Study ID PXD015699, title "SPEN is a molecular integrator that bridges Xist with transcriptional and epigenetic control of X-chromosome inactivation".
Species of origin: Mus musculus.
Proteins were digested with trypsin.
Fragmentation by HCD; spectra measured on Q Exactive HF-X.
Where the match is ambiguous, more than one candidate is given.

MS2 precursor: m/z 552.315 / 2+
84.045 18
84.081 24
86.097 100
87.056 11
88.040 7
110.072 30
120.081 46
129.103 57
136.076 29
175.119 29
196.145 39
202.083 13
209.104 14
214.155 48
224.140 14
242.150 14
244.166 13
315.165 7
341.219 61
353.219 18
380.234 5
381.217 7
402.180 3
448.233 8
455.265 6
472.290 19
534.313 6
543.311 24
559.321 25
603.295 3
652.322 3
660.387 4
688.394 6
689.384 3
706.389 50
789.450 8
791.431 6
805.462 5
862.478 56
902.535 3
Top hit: QIGVFSPSLR
Confidence: 99%
Modifications: none
Chemical formula: C50H82N14O14
Matched intensity: 55%
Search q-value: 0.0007
Protein: Homologous recombination OB-fold protein (Hrob, Q32P12)
Residues: 514-523
Protein's organism: Mus musculus
Peak annotations: 175.119 [y1] | 472.290 [y4] | 559.321 [y5] | 706.389 [y6] | 805.462 [y7] | 862.478 [y8] | 242.150 [b2] | 455.265 [y4-NH3] | 224.140 [b2-H2O] | 380.234 [b4-H2O] | 381.217 [b4-NH3] | 214.155 [a2] | 543.311 [parent-H2O(2+)] | 84.045 [imm Q-NH3] | 86.097 [imm L/I] | 120.081 [imm F]